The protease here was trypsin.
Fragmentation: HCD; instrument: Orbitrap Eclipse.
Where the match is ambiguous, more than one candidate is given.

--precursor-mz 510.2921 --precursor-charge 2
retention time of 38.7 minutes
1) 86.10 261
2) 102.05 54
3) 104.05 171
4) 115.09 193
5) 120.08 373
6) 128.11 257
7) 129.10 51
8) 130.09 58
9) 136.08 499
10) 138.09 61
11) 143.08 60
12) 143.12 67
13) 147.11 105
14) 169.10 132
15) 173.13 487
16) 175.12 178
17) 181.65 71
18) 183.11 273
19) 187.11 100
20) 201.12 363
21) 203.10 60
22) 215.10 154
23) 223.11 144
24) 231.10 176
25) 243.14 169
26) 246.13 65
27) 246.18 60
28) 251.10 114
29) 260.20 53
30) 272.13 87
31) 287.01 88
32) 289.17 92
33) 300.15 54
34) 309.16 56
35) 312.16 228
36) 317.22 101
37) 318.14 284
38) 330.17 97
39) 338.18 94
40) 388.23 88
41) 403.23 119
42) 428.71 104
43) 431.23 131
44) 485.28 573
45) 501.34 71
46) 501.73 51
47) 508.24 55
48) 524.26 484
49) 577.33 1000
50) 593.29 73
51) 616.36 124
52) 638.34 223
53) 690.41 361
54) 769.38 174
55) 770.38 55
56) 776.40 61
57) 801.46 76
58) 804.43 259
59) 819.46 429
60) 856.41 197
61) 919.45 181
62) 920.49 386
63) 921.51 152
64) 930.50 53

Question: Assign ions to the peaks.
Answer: 147.11 y1 +K; 260.20 y2 +I; 577.33 y5 +PGY; 289.17 y5++; 690.41 y6 +L; 819.46 y7 +E; 920.49 y8 +T; 201.12 b2 +VT; 330.17 b3 +E; 129.10 y1-H2O; 130.09 y1-NH3; 801.46 y7-H2O; 183.11 b2-H2O; 312.16 b3-H2O; 173.13 a2; 203.10 int. TE-CO; 231.10 int. TE; 318.14 int. PGY; 431.23 int. LPGY; 86.10 imm L/I; 102.05 imm E; 136.08 imm Y

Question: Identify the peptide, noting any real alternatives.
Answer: VTELPGYIK
Probability correct: 0.99
Likely co-fragmented peptide: VDGMDALAVK, charge 2, m/z 509.77; its peaks: 215.10 b2; 246.18 y2; 317.22 y3; 501.34 y5; 616.36 y6; 804.43 y8; 919.45 y9